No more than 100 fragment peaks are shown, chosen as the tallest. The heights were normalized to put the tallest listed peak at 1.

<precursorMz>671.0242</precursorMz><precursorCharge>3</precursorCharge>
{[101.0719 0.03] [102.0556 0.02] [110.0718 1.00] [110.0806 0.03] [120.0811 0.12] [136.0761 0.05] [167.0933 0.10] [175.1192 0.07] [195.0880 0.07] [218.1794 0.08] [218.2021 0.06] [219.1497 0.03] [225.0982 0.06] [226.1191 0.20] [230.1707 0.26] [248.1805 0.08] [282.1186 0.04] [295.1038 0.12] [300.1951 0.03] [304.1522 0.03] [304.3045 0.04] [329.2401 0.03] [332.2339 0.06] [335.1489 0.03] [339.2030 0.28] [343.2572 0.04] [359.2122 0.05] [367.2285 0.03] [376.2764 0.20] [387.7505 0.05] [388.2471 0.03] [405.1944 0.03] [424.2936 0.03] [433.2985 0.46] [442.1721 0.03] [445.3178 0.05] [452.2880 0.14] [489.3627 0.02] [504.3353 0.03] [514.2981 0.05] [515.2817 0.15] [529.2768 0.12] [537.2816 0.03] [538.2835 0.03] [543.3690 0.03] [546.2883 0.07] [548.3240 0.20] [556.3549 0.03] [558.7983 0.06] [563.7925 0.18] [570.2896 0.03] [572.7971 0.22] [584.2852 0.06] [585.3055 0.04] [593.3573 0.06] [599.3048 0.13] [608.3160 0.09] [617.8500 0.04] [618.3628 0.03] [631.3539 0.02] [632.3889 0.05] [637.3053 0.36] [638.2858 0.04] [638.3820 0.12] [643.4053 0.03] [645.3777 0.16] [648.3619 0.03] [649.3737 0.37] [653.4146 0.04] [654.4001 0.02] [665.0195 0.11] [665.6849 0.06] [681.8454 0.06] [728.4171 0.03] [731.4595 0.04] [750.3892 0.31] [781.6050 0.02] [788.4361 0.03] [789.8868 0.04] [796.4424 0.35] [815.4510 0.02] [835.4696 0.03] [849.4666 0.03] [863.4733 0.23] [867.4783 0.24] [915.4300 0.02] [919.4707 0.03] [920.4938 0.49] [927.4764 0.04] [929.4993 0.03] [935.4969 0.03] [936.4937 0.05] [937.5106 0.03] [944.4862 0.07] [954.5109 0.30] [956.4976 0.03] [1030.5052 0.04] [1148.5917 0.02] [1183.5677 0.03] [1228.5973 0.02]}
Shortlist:
1. (+229.16)-EYDIIGHSAFTN(+0.98)GK(+229.16) | 0.99
Mods: a TMT 6/10/11-plex tag on the N-terminus, deamidation on N12 and a TMT 6/10/11-plex tag on K14 | Theoretical neutral mass: 2010.0464 Da | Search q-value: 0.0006 | Species: Rattus norvegicus | Order not shown by the fragments: Y2-D3
Fragment matches: imm E at 102.0556; imm H at 110.0718; imm F at 120.0811; imm Y at 136.0761; int(GH-CO) at 167.0933; int(GH) at 195.0880; int(HS) at 225.0982; whole tag at 230.1707; int(GHS) at 282.1186; b1 at 359.2122; y1 at 376.2764; y2 at 433.2985; b7^2 at 529.2768; y8-H2O^2 at 537.2816; y8^2 at 546.2883; y3 at 548.3240; b8-H2O^2 at 563.7925; b8^2 at 572.7971; b9-H2O^2 at 599.3048; b9^2 at 608.3160; b3 at 637.3053; y4 at 649.3737; precursor-H2O^3 at 665.0195; b10^2 at 681.8454; b4 at 750.3892; b12^2 at 789.8868; y5 at 796.4424; y6-H2O at 849.4666; b5 at 863.4733; y6 at 867.4783; b6 at 920.4938; y7-H2O at 936.4937; y7 at 954.5109; y9 at 1148.5917

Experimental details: Species: Rattus norvegicus. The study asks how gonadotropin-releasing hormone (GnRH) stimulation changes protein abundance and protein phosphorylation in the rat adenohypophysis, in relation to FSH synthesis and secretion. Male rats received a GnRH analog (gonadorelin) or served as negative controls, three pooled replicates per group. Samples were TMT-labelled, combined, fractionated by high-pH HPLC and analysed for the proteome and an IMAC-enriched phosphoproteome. Recorded for this sample: material: adenohypophysis; multiplexed conditions: negative control and GnRH (gonadorelin) treated. Proteins were digested with trypsin. Measured on Q Exactive HF (HCD).